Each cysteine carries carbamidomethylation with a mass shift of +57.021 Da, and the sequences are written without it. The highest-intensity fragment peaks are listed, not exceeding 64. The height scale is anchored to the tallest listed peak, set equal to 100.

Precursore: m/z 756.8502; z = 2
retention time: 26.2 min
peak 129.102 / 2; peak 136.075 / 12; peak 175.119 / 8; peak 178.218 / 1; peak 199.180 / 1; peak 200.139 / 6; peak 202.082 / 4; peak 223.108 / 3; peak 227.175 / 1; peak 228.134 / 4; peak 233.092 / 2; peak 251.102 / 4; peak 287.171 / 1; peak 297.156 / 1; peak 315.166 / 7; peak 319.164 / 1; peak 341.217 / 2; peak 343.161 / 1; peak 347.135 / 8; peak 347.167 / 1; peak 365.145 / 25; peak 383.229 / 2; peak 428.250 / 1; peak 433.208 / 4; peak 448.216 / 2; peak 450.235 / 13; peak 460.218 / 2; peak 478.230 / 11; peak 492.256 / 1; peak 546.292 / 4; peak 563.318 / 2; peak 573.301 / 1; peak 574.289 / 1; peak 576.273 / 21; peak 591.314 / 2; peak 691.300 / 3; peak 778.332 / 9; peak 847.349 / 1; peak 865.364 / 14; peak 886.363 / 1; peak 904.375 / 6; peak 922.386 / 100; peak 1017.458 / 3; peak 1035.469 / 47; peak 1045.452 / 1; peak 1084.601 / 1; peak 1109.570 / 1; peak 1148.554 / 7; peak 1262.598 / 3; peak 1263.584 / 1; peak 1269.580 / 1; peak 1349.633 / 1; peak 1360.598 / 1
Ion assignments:
y1 +R: 175.119
y3 +GD: 347.167
y4 +T: 448.216
y6 +GA: 576.273
y7 +D: 691.300
y8 +S: 778.332
y9 +S: 865.364
y10 +G: 922.386
y11 +I: 1035.469
y12 +L: 1148.554
y13 +N: 1262.598
y14 +S: 1349.633
b2 +YS: 251.102
b3 +N: 365.145
b4 +L: 478.230
b5 +I: 591.314
y9-18: 847.349
y10-18: 904.375
y11-18: 1017.458
b2-18: 233.092
b3-18: 347.135
b4-18: 460.218
b5-18: 573.301
b5-17: 574.289
a2: 223.108
a4: 450.235
a5: 563.318
int LI-28: 199.180
int NL-28: 200.139
int SN: 202.082
int LI: 227.175
int NL: 228.134
int SNL-18: 297.156
int SNL: 315.166
int NLI: 341.217
int SNLI: 428.250
Y immonium: 136.075
Possible peptides:
1) YSNLIGSSDGATGDR (0.99)
Share of listed intensity explained: 93%
Backbone bonds with an ion: 12 of 14
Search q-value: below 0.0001
From protein: Candidate pectin or pectate lyase Polysaccharide lyase family 1 (Fjoh_2566, A5FGT3)
Protein positions: 224-238
Neutral mass: 1511.686 Da

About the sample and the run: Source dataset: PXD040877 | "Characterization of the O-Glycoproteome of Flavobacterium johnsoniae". The sample material stems from Flavobacterium johnsoniae UW101. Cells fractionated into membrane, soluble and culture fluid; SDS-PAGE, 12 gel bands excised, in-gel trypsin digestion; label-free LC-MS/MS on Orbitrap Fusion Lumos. Protein digestion was performed with trypsin. Measured on Orbitrap Fusion Lumos.